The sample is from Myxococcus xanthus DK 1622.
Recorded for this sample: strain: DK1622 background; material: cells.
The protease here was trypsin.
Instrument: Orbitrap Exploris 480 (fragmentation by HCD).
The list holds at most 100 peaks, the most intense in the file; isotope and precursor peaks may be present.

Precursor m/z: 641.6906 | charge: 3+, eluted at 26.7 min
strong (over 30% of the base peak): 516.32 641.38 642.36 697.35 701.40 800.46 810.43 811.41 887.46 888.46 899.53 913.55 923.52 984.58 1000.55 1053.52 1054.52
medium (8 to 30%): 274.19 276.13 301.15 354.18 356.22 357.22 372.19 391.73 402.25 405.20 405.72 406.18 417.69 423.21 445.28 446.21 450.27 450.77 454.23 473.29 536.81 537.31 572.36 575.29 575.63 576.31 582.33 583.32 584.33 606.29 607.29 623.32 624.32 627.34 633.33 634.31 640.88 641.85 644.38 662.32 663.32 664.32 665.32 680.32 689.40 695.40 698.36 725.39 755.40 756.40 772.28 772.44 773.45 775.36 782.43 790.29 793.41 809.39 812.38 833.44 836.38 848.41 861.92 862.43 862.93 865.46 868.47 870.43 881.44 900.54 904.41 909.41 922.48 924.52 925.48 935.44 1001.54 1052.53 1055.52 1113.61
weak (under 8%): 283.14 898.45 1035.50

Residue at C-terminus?
That is lysine (K).

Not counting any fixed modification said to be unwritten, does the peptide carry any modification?
None to report.

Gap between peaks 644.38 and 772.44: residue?
A gap of 128.06 fits glutamine (Q), residue mass 128.06.

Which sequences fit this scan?
DLKPENILLDQQAGGIAK
Estimated probability: 99%

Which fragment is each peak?
405.72 -> b7^2, 445.28 -> y5, 454.23 -> int PENI, 516.32 -> y6, 583.32 -> b5, 627.34 -> y7-17, 644.38 -> y7, 680.32 -> b6-17, 697.35 -> b6, 698.36 -> b6+i, 755.40 -> y8-17, 756.40 -> y8-17+i, 772.44 -> y8, 773.45 -> y8+i, 793.41 -> b7-17, 810.43 -> b7, 870.43 -> y9-17, 887.46 -> y9, 888.46 -> y9+i, 923.52 -> b8, 924.52 -> b8+i, 1000.55 -> y10, 1001.54 -> y10+i

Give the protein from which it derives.
Serine/threonine protein kinase (MXAN_1163, Q1DD50), residues 143 to 160.

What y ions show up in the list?
y5, y6, y7, y8, y9 and y10.

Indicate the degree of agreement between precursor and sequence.
The error is +1.4 ppm relative to the theoretical m/z of 641.6897.

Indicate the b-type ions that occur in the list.
b5, b6, b7 and b8.